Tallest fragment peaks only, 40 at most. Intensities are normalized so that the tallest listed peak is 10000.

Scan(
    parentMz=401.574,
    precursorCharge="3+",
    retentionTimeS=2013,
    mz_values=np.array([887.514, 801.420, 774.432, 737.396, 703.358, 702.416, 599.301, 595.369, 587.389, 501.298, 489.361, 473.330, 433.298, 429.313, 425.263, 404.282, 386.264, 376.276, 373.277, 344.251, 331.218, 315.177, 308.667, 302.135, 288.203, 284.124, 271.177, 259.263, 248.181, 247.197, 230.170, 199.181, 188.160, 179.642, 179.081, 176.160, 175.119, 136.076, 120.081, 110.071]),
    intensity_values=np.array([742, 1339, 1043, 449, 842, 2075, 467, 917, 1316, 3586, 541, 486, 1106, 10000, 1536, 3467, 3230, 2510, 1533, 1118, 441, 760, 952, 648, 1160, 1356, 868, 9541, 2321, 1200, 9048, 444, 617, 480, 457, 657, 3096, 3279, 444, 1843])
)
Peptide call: [TMT6plex]-RN[Deamidated]DSVLLR, 0.99
Mods: a TMT 6/10/11-plex tag on the N-terminus and deamidation on N2
Elemental formula: C48[13C]4H92N15[15N]O16
Calculated mass: 1201.6982 Da
Share of listed intensity explained: 33%
Protein: Spore coat protein O (cotO, O31622)
Protein's organism: Bacillus subtilis
Observed mass: 1201.700 Da
Order taken from the database: R1-N2, V5-L6
Identified fragments: y(1) (175.119); y(2) (288.203); y(5) (587.389); y(6) (702.416); b(2) (501.298); b(3)++ (308.667); b(4) (703.358); y(2)-NH3 (271.177); b(3)-NH3 (599.301); int. DSV-H2O (284.124); int. DSV (302.135); tag ion (230.170)

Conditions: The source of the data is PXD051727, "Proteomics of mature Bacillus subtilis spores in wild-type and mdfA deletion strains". The biological material was derived from Bacillus subtilis PY79. Experimental condition: strain: PY79; material: mature spores; extract: high pH reversed-phase peptide fraction; fraction: 2. The protease here was trypsin. Spectrometer: Orbitrap Fusion.